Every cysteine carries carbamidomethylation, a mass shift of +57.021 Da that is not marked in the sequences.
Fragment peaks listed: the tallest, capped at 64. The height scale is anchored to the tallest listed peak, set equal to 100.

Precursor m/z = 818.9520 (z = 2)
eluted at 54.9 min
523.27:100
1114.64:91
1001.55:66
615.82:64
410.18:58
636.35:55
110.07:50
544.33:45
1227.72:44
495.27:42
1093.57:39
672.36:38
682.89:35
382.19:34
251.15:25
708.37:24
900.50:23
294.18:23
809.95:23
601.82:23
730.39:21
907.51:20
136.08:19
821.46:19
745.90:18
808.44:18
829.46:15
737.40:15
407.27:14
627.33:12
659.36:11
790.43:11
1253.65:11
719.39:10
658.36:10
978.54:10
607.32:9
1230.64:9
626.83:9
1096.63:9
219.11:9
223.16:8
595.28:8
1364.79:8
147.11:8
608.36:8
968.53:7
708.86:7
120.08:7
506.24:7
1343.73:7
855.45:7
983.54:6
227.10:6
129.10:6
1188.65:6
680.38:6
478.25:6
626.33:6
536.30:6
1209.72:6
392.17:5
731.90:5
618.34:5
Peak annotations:
Imm-H	110.07
Imm-F	120.08
y1-H2O	129.10
y1	147.11
internal HL-CO	223.16
internal HL	251.15
y2	294.18
a4	382.19
b4-H2O	392.17
y3	407.27
b4	410.18
a5	495.27
b5-NH3	506.24
b5	523.27
y4	544.33
a6	608.36
b12++	615.82
b6-H2O	618.34
b6	636.35
y5	659.36
b13++	672.36
y12++	682.89
b7-H2O	719.39
y6	730.39
b7	737.40
b14++	745.90
b8-H2O	790.43
b8	808.44
precursor-H2O++	809.95
y7	829.46
y8	900.50
b9	907.51
b10	978.54
y9-H2O	983.54
y9	1001.55
b11	1093.57
y10-H2O	1096.63
y10	1114.64
y11-H2O	1209.72
y11	1227.72
b12	1230.64
y12	1364.79
Ranked matches: {"SGQHLITAVADHLFK": "near certain"}
Chemical formula: C74H117N21O21
Monoisotopic mass: 1635.8733 Da
Error: +9.9 ppm
Share of listed intensity explained: 83%
Source protein: Alanyl-tRNA editing protein Aarsd1 (AARSD1, Q9BTE6)
Location: 110-124
Protein's organism: Homo sapiens
Measured neutral mass: 1635.889 Da

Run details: Taxon: Homo sapiens. The method of fragmentation was HCD.